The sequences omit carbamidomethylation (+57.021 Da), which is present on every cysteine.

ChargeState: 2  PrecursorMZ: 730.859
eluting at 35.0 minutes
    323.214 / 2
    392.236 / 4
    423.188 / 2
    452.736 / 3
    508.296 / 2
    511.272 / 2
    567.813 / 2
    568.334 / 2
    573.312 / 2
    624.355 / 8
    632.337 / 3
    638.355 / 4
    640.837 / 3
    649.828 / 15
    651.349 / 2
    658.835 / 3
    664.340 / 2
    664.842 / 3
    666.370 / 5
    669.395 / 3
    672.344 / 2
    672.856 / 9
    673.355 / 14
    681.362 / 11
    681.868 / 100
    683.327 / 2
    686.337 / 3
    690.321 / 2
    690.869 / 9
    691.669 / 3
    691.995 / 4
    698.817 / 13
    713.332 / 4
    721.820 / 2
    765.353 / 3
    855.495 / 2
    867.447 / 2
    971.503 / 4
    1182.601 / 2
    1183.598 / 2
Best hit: DLLHSQR[Label:13C(6)]DS[Phospho]AAR[Label:13C(6)]
Certainty: confident
Mods: a heavy SILAC label on R7, phosphorylation on S9 and a heavy SILAC label on R12
Molecular formula: C43[13C]12H94N21O23P
Monoisotopic mass: 1459.6972 Da
Matched intensity: 56%
Bonds covered: 3 of 11
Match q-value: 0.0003
Protein: PAS domain-containing serine/threonine-protein kinase (PASK, Q96RG2)
Precursor neutral mass: 1459.703 Da
Matched peaks:
    323.214 / 2 "y3"
    392.236 / 4 "y4-H3PO4"
    423.188 / 2 "none"
    452.736 / 3 "none"
    508.296 / 2 "none"
    511.272 / 2 "y9-H3PO4++"
    567.813 / 2 "y10-H3PO4++"
    568.334 / 2 "none"
    573.312 / 2 "none"
    624.355 / 8 "y11-H3PO4++"
    632.337 / 3 "none"
    638.355 / 4 "none"
    640.837 / 3 "none"
    649.828 / 15 "none"
    651.349 / 2 "none"
    658.835 / 3 "none"
    664.340 / 2 "y11-H2O++"
    664.842 / 3 "y11-NH3++"
    666.370 / 5 "none"
    669.395 / 3 "y6-H3PO4"
    672.344 / 2 "none"
    672.856 / 9 "none"
    673.355 / 14 "y11++"
    681.362 / 11 "none"
    681.868 / 100 "prec-H3PO4++"
    683.327 / 2 "none"
    686.337 / 3 "none"
    690.321 / 2 "none"
    690.869 / 9 "none"
    691.669 / 3 "none"
    691.995 / 4 "none"
    698.817 / 13 "none"
    713.332 / 4 "none"
    721.820 / 2 "none"
    765.353 / 3 "none"
    855.495 / 2 "none"
    867.447 / 2 "none"
    971.503 / 4 "b8"
    1182.601 / 2 "b11-H3PO4"
    1183.598 / 2 "b11-H3PO4 iso1"

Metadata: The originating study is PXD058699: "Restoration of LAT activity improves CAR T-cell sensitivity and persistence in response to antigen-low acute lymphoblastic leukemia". The sample was prepared from Homo sapiens. Recorded for this sample: strain: Jurkat (CD22BBz CAR clone) co-incubated with NALM6; material: cells; time: 15 min co-incubation; extract: phosphopeptides (TiO2 and Fe-NTA enrichment); fraction: high pH fraction 11. The proteins underwent trypsin digestion. How were the spectra acquired? On Q Exactive HF-X, using HCD.